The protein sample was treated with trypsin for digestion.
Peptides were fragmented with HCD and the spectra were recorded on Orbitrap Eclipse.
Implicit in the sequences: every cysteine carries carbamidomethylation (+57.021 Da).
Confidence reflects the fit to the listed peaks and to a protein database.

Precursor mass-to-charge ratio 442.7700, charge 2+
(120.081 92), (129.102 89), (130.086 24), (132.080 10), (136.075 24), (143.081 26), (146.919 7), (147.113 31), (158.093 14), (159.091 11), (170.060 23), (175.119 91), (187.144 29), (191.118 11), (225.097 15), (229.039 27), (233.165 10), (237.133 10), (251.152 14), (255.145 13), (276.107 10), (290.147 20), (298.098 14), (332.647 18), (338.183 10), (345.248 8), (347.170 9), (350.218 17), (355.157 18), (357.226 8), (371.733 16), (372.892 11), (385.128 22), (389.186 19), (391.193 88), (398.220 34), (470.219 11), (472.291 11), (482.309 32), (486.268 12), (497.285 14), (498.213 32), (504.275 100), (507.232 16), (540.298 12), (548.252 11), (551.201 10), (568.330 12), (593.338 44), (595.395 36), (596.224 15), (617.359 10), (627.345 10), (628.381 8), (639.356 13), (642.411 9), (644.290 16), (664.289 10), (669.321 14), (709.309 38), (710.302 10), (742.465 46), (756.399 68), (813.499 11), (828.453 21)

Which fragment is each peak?
147.113 y(1)+; 345.248 y(3)+; 482.309 y(4)+; 595.395 y(5)+; 742.465 y(6)+; 371.733 y(6)++; 813.499 y(7)+; 143.081 b(2)+; 290.147 b(3)+; 540.298 b(5)+; 639.356 b(6)+; 129.102 y(1)-H2O+; 130.086 y(1)-NH3+; 350.218 internal-LHV; 398.220 internal-FLH; 497.285 internal-FLHV; 120.081 imm. F

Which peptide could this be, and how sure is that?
{"AAFLHVVK": "99%"}
Probably mixed in: ISHCPNILTDR [z=3] - 175.119 y(1)+; 338.183 b(3)+; 391.193 y(3)+; 498.213 b(4)+; 504.275 y(4)+; 617.359 y(5)+; 709.309 b(6)+; 828.453 y(7)+